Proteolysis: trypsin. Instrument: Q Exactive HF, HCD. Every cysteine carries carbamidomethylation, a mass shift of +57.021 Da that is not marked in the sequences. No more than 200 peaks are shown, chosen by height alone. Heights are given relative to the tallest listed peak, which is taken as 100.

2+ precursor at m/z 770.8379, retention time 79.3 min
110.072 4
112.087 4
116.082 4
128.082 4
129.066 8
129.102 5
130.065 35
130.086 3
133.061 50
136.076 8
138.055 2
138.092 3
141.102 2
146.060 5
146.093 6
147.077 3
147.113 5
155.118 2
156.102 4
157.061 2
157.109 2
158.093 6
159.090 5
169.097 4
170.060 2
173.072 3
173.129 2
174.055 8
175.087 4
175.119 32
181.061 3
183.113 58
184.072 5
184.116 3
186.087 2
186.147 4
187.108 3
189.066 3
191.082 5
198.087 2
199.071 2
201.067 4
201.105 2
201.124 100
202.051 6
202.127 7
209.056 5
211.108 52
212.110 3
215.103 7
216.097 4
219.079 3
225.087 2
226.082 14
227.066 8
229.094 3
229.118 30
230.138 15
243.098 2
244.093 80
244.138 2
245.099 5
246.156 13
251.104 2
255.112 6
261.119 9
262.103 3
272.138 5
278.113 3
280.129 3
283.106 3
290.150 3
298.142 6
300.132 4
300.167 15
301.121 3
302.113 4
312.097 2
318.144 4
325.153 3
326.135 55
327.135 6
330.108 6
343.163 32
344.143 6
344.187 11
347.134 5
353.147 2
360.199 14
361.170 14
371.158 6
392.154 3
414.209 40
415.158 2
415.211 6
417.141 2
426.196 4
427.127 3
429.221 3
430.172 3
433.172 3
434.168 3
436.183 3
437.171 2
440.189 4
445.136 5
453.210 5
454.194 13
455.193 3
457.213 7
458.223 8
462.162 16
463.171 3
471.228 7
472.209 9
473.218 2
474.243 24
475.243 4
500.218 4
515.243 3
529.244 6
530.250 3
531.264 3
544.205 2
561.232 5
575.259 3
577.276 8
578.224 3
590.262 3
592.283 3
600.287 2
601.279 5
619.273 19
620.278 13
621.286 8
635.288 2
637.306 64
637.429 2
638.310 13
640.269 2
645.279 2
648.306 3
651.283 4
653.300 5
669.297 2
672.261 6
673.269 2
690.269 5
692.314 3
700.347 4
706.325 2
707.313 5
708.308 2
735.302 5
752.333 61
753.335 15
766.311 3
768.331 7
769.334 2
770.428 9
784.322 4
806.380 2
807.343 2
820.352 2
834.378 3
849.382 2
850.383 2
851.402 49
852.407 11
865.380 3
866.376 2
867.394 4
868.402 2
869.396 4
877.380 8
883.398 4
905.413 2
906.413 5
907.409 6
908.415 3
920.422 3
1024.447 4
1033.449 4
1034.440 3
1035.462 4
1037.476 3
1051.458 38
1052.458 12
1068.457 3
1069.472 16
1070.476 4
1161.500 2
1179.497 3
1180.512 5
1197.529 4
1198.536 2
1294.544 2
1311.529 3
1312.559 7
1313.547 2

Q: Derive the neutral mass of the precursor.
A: By the relation M = (m/z − 1.00728) × 2, M is 1539.661 Da.

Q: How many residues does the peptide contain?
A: It has 12 residues.

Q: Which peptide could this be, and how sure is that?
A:
1) EVDQW(+31.99)VDYNNAR [90%]

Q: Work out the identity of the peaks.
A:
112.087 immonium R-NH3
136.076 immonium Y
157.109 y1-H2O
158.093 y1-NH3
159.090 immonium W
175.119 y1
186.087 int(NA)
187.108 int(VD-CO)
201.124 a2
202.127 a2 isotope
211.108 b2-H2O
212.110 b2-H2O isotope
215.103 int(VD)
216.097 int(DQ-CO)
229.094 int(NN)
229.118 b2
244.093 int(DQ)
245.099 int(DQ) isotope
246.156 y2
278.113 int(YN)
290.150 int(W(+31.99)V-CO)
300.132 int(NNA)
318.144 int(W(+31.99)V)
326.135 b3-H2O
327.135 b3-H2O isotope
343.163 int(VDQ)
344.143 b3
347.134 int(QW(+31.99))
360.199 y3
392.154 int(YNN)
433.172 int(W(+31.99)VD)
454.194 b4-H2O
455.193 b4-H2O isotope
457.213 y4-NH3
462.162 int(DQW(+31.99))
472.209 b4
474.243 y4
475.243 y4 isotope
561.232 int(VDQW(+31.99))
590.262 y9-H2O++
637.306 y5
638.310 y5 isotope
672.261 b5-H2O
673.269 b5-H2O isotope
690.269 b5
735.302 y6-NH3
752.333 y6
753.335 y6 isotope
834.378 y7-NH3
851.402 y7
852.407 y7 isotope
1051.458 y8-H2O
1052.458 y8-H2O isotope
1069.472 y8
1070.476 y8 isotope
1180.512 y9-NH3
1197.529 y9
1198.536 y9 isotope
1294.544 y10-H2O
1312.559 y10